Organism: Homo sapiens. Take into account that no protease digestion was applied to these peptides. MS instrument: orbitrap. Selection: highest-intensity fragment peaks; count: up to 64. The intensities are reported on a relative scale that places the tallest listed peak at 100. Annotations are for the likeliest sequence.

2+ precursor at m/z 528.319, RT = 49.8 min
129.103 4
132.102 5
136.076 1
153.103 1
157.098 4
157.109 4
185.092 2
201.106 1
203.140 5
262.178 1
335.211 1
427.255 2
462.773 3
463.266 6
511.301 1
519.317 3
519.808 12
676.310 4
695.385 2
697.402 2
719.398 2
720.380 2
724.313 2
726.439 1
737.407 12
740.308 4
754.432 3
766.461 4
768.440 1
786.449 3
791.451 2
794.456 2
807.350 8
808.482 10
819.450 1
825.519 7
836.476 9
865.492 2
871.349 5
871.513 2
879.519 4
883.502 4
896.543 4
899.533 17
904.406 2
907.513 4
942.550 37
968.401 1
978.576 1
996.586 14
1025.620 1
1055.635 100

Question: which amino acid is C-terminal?
L/I (leucine or isoleucine).

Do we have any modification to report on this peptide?
Modifications to report: none.

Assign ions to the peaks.
132.102 (y1+ +L) | 203.140 (y2+ +A) | 899.533 (y9+) | 754.432 (b7+) | 427.255 (b8++ +V) | 462.773 (b9++ +A) | 737.407 (b7-NH3+) | 836.476 (b8-NH3+) | 907.513 (b9-NH3+) | 726.439 (a7+) | 519.317 (precursor-H2O++) | 519.808 (precursor-NH3++) | 1055.635 (precursor+)

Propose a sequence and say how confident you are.
RPLRSSGVAL 95%

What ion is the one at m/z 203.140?
m/z 203.140 is identified as y2+, representing the last 2 residues (AL), charge 1+.